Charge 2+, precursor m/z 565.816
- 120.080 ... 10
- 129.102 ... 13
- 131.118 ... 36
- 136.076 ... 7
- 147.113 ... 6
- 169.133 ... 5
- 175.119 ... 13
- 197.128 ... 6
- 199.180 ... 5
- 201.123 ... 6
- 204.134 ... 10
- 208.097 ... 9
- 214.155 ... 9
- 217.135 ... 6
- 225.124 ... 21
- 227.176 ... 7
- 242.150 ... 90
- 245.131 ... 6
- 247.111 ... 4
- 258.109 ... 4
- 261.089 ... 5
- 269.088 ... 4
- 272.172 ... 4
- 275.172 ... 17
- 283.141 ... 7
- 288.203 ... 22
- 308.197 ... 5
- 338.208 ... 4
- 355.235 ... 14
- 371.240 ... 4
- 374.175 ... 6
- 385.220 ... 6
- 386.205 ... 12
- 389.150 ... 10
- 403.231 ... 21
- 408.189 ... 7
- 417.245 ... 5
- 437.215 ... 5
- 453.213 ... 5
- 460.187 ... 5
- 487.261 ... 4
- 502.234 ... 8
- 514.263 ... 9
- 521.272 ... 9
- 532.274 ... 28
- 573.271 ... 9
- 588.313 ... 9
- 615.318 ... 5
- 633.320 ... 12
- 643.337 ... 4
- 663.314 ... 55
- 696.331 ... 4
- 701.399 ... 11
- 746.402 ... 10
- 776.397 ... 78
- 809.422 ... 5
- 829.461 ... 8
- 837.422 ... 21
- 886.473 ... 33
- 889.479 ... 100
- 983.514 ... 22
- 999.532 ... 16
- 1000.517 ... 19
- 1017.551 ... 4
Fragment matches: 129.102 = y1-H2O; 147.113 = y1; 199.180 = internal IL-CO; 204.134 = y2; 214.155 = a2; 217.135 = internal LM-CO; 225.124 = b2-NH3; 227.176 = internal IL; 242.150 = b2; 245.131 = internal LM; 258.109 = internal EQ; 261.089 = internal ME; 275.172 = y3; 338.208 = b3-NH3; 355.235 = b3; 374.175 = internal LME; 385.220 = y4-H2O; 386.205 = y4-NH3; 389.150 = internal MEQ; 403.231 = y4; 460.187 = internal MEQA; 487.261 = internal ILME; 502.234 = internal LMEQ; 514.263 = y5-H2O; 532.274 = y5; 663.314 = y6; 776.397 = y7; 889.479 = y8; 999.532 = y9-H2O; 1000.517 = y9-NH3
Best hit: LQILMEQAGK
Confidence: confident
PTMs: none | Chemical formula: C49H87N13O15S | Calculated mass: 1129.6165 Da | Share of listed intensity explained: 64% | From protein: IQ motif and ubiquitin-like domain-containing protein (g.24418, A0A1B6EU80) | Observed mass: 1129.617 Da

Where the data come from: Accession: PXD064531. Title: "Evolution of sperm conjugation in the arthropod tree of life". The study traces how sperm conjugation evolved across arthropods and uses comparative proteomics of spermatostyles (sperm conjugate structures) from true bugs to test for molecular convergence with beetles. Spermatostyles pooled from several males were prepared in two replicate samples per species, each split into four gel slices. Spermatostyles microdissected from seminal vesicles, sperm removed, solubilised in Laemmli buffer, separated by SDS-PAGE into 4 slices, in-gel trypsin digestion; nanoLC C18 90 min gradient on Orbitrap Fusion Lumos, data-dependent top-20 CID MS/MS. The enzyme used for digestion was trypsin. The spectra were recorded on Orbitrap Fusion Lumos.